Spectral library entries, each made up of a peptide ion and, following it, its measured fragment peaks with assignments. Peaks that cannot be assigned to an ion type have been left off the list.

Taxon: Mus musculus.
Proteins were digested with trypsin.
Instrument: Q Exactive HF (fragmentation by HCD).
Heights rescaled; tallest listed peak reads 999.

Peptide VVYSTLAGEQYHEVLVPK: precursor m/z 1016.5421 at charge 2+
[
• 129.102 — 104 (y1-H2O)
• 136.076 — 171 (imm. Y)
• 147.113 — 112 (y1)
• 171.149 — 167 (a2)
• 199.144 — 230 (b2)
• 226.155 — 151 (y2-H2O)
• 244.165 — 999 (y2)
• 343.234 — 108 (y3)
• 362.208 — 94 (b3)
• 532.277 — 91 (b5-H2O)
• 645.354 — 56 (b6-H2O)
• 917.479 — 87 (y16^2+)
• 1298.675 — 273 (y11)
• 1369.713 — 233 (y12)
• 1482.802 — 80 (y13)
• 1576.759 — 84 (b14)
• 1689.843 — 124 (b15)
• 1788.915 — 177 (b16)
]
Assignment confidence: 99%

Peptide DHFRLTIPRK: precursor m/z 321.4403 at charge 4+
[
• 110.072 — 390 (imm. H)
• 120.081 — 151 (imm. F)
• 129.102 — 143 (y1-H2O)
• 130.087 — 237 (y1-NH3)
• 147.113 — 183 (y1)
• 200.637 — 111 (y3^2+)
• 225.098 — 203 (a2)
• 235.083 — 80 (b2-H2O)
• 253.093 — 414 (b2)
• 254.161 — 179 (int(PR))
• 278.635 — 173 (b4^2+)
• 292.683 — 317 (y9^4+)
• 292.934 — 183 (y9^4+ iso1)
• 303.214 — 116 (y2)
• 316.938 — 115 (precursor-H2O^4+)
• 317.186 — 146 (precursor-NH3^4+)
• 335.178 — 126 (b5^2+)
• 376.696 — 238 (b6-H2O^2+)
• 379.550 — 140 (b9^3+)
• 383.239 — 222 (y3-NH3)
• 385.701 — 180 (b6^2+)
• 389.908 — 109 (y9^3+)
• 400.267 — 999 (y3)
• 518.309 — 233 (int(FRLT))
]
Assignment confidence: 99%

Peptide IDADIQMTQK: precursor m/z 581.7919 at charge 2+
[
• 101.071 — 231 (imm. Q)
• 104.053 — 288 (imm. M)
• 129.102 — 906 (y1-H2O)
• 130.086 — 572 (y1-NH3)
• 147.113 — 999 (y1)
• 201.123 — 706 (a2)
• 229.119 — 870 (b2)
• 376.220 — 344 (y3)
• 415.185 — 218 (b4)
• 507.259 — 282 (y4)
• 618.296 — 215 (y5-NH3)
• 635.322 — 301 (y5)
• 748.403 — 485 (y6)
• 863.426 — 271 (y7)
• 934.465 — 619 (y8)
• 1049.496 — 605 (y9)
]
Assignment confidence: 99%

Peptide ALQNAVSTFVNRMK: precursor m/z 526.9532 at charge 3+
[
• 101.071 — 262 (imm. Q)
• 120.081 — 172 (imm. F)
• 147.113 — 135 (y1)
• 157.134 — 999 (a2)
• 158.092 — 109 (int(NA-CO))
• 185.128 — 469 (b2)
• 186.087 — 161 (int(NA))
• 242.150 — 272 (int(LQ))
• 243.108 — 110 (int(QN))
• 285.156 — 94 (int(NAV))
• 313.186 — 114 (b3)
• 314.146 — 116 (int(QNA))
• 491.761 — 230 (y8^2+)
• 541.296 — 149 (y9^2+)
• 548.300 — 195 (y4)
• 633.834 — 198 (y11^2+)
• 647.365 — 231 (y5)
• 688.861 — 166 (y12-H2O^2+)
• 689.355 — 349 (y12-NH3^2+)
• 697.858 — 87 (y12^2+)
• 794.434 — 206 (y6)
• 895.484 — 180 (y7)
• 982.512 — 591 (y8)
• 1081.585 — 139 (y9)
]
Assignment confidence: 99%